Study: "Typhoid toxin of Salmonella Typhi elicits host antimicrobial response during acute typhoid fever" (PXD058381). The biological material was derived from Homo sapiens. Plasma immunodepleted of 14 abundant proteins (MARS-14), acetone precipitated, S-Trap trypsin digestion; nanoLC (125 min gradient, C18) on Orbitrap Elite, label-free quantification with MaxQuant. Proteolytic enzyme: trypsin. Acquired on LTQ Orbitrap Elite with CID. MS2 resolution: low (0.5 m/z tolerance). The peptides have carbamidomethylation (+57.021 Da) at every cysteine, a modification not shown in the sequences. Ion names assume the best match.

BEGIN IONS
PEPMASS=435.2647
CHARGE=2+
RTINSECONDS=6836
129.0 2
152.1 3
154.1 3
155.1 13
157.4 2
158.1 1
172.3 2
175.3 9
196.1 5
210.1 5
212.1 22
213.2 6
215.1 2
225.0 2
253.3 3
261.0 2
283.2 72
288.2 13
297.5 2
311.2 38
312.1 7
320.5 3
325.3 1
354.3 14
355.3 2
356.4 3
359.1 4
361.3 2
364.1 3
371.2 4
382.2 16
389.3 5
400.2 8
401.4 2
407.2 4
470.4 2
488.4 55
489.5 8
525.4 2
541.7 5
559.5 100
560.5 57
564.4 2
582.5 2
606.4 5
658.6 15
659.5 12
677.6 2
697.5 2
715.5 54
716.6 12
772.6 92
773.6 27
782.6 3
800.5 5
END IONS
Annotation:
- y1 +R, 175.3
- y2 +L, 288.2
- y4 +SL, 488.4
- y5 +A, 559.5
- y6 +V, 658.6
- y7 +G, 715.5
- y8 +G, 772.6
- b2 +PG, 155.1
- b3 +G, 212.1
- b4 +V, 311.2
- b5 +A, 382.2
- y4-H2O, 470.4
- y7-H2O, 697.5
- b7-H2O, 564.4
- a5, 354.3
- y4 iso1, 489.5
- y7 iso1, 716.6
- y8 iso1, 773.6
Best candidate: PGGVASLLR, probability 0.99
Molecular formula: C38H68N12O11
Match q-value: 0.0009
Order not shown by the fragments: S6-L7